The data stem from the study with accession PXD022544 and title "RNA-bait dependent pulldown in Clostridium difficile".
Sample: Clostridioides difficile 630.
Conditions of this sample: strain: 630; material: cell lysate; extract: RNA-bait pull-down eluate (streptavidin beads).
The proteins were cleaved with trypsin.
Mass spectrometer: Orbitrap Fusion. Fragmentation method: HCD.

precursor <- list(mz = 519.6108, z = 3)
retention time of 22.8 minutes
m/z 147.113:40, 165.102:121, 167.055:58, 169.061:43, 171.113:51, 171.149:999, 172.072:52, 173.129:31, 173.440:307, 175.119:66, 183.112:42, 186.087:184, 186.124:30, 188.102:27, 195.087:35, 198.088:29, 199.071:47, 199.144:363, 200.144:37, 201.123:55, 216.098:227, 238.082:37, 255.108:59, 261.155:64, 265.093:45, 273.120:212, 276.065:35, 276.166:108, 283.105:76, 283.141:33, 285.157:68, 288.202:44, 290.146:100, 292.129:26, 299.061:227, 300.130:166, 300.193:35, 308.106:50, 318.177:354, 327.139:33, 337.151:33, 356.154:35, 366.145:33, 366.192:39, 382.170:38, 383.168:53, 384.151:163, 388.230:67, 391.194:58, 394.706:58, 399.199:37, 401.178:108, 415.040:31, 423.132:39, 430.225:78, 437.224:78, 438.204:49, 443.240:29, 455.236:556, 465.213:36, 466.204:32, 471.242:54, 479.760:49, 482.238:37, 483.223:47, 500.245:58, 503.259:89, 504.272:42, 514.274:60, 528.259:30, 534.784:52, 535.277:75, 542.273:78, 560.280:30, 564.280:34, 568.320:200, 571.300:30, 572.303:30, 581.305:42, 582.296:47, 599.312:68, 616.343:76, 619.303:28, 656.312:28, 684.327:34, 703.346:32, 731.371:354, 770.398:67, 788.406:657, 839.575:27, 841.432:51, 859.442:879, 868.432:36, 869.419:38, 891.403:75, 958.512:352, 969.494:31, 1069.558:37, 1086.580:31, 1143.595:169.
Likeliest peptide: VVTNGQVAGYIHGGGK
Confidence in the match: 99%
Theoretical neutral mass: 1555.8107 Da
Explained intensity: 63%
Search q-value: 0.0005
Source protein: Elongation factor Ts (tsf, Q185S9)
Protein positions: 147-162
Taxon: Clostridioides difficile
Measured neutral mass: 1555.811 Da
Order taken from the database: G5-Q6
What each peak is:
y1 147.113
int VA 171.113
a2 171.149
int NG 172.072
int VT-CO 173.129
int VT-H2O 183.112
int GQ 186.087
y2-H2O 186.124
int TN-CO 188.102
int HG 195.087
int TN-H2O 198.088
b2 199.144
int VT 201.123
int TN 216.098
int TNG-H2O 255.108
y3 261.155
int TNG 273.120
int GQV 285.157
int AGY 292.129
int NGQ 300.130
b3 300.193
y4 318.177
y7^2 366.192
y8^2 394.706
int NGQV 399.199
int TNGQ 401.178
y9^2 430.225
y5 455.236
y10-NH3^2 471.242
y10^2 479.760
y11-NH3^2 535.277
y6 568.320
y12^2 572.303
b6-H2O 581.305
b6 599.312
y8 788.406
y9 859.442
y10 958.512
y12 1143.595